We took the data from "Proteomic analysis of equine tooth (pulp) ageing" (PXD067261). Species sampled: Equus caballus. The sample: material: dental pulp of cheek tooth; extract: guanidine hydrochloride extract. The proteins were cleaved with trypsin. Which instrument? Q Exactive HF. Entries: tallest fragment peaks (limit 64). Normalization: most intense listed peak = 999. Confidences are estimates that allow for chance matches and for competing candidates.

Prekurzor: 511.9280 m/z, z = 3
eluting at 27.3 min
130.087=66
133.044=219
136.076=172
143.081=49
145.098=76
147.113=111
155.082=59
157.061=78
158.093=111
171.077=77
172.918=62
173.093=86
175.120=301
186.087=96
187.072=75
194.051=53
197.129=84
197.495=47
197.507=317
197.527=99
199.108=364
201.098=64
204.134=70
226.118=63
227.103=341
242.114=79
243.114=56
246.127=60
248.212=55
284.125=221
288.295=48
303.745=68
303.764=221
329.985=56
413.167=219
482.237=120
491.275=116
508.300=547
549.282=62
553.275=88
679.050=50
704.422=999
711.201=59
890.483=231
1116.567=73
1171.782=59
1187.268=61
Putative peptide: ATSSAPEGEPVPHVR
Reliability: 90%
Competing matches: none close
PTMs: none | Elemental formula: C65H104N20O23 | Error: +2.5 ppm | Bonds covered: 5 of 14 | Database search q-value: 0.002 | Taxon: Equus caballus | Precursor neutral mass: 1532.762 Da
Interpreted peaks:
m/z 145.098: a2
m/z 155.082: b2-H2O
m/z 158.093: y1-NH3
m/z 173.093: b2
m/z 175.120: y1
m/z 187.072: internal EG
m/z 197.129: internal PV
m/z 199.108: internal PE-CO
m/z 227.103: internal PE
m/z 242.114: b3-H2O
m/z 284.125: internal PEG
m/z 413.167: internal PEGE
m/z 491.275: y4-NH3
m/z 508.300: y4
m/z 704.422: y6
m/z 890.483: y8